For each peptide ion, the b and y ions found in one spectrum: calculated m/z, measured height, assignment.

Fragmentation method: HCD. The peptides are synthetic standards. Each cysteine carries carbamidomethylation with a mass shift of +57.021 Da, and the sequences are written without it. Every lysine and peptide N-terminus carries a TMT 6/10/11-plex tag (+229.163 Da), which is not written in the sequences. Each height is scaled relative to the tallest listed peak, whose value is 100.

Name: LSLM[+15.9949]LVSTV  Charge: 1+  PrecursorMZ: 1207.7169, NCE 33
'306.166' '3' (y3+)
'343.254' '57' (b1+)
'430.286' '65' (b2+)
'543.370' '100' (b3+)
'690.406' '87' (b4+)
'803.490' '100' (b5+)
'902.558' '89' (b6+)
'989.590' '29' (b7+)
'1090.638' '10' (b8+)

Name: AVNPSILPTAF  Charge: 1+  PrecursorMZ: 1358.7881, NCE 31
'301.207' '16' (b1+)
'400.276' '25' (b2+)
'435.224' '14' (y4+)
'514.319' '65' (b3+)
'548.308' '6' (y5+)
'611.371' '7' (b4+)
'698.403' '64' (b5+)
'811.488' '100' (b6+)
'845.477' '5' (y8+)
'924.572' '92' (b7+)
'1021.624' '1' (b8+)
'1122.672' '5' (b9+)
'1193.709' '4' (b10+)

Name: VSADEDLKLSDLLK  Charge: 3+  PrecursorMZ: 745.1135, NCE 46
'329.239' '75' (b1+)
'376.276' '100' (y1+)
'416.271' '44' (b2+)
'487.308' '17' (b3+)
'489.360' '33' (y2+)
'602.335' '79' (b4+)
'602.444' '55' (y3+)
'637.926' '6' (y7++)
'658.877' '16' (b8++)
'694.468' '14' (y8++)
'715.419' '10' (b9++)
'717.471' '14' (y4+)
'731.377' '19' (b5+)
'804.503' '30' (y5+)
'816.448' '31' (b11++)
'846.404' '95' (b6+)
'917.587' '21' (y6+)
'959.488' '18' (b7+)

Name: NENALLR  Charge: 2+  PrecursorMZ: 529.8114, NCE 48
'175.119' '100' (y1+)
'288.203' '11' (y2+)
'344.213' '24' (b1+)
'401.287' '7' (y3+)
'472.324' '7' (y4+)
'473.256' '42' (b2+)
'586.367' '15' (y5+)
'587.299' '91' (b3+)
'658.336' '70' (b4+)
'715.410' '5' (y6+)
'771.420' '13' (b5+)